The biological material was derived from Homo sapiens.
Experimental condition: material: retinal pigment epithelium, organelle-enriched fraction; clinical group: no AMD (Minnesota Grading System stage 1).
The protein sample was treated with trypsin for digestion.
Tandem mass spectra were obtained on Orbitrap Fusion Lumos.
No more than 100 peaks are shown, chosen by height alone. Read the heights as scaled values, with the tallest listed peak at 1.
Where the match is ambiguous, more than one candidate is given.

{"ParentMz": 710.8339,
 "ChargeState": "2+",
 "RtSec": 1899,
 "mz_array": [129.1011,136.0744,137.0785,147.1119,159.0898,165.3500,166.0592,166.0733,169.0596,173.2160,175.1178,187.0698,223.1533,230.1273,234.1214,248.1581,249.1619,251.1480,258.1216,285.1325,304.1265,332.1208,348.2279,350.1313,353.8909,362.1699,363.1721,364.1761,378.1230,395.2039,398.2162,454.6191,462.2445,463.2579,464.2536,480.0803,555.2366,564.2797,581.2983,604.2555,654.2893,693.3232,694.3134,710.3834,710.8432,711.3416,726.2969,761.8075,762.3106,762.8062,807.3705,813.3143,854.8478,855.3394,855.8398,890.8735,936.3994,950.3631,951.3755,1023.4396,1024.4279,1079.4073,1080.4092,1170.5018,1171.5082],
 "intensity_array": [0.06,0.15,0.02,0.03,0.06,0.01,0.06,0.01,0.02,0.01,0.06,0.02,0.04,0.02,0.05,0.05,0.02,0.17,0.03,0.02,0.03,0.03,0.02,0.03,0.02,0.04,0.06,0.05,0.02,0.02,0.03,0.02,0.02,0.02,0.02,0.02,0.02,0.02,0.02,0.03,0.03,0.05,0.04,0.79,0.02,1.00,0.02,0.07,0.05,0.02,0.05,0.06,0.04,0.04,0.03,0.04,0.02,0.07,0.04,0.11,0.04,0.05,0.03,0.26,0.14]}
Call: LHFSETTANNMR
Probability: 0.90
Alternative assignments: none
PTMs: none | Calculated mass: 1419.6565 Da | Share of listed intensity explained: 20% | Backbone bonds with an ion: 6 of 11 | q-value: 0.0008 | Observed mass: 1419.653 Da | Residues the ladder does not order: T6-M11
Ions assigned:
1170.5018: y10
251.1480: b2
1171.5082: y10+i
1023.4396: y9
175.1178: y1
807.3705: y7
223.1533: a2
398.2162: b3
654.2893: y11(2+)
936.3994: y8